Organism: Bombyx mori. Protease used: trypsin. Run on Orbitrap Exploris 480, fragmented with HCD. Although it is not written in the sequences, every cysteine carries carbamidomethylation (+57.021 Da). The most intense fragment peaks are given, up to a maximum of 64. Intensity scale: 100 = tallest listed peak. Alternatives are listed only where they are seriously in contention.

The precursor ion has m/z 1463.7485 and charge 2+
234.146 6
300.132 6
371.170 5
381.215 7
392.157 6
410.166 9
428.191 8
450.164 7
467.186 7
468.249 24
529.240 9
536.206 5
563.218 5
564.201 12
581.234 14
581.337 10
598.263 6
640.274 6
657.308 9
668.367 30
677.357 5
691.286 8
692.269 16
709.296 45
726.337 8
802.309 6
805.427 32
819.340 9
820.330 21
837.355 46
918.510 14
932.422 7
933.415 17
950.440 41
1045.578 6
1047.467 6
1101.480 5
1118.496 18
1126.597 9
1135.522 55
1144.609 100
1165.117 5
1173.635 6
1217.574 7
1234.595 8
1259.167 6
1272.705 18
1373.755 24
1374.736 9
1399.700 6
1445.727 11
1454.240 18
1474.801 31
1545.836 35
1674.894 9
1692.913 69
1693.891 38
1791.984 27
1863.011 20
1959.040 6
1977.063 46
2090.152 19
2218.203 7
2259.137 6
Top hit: not identified
Measured neutral mass: 2925.482 Da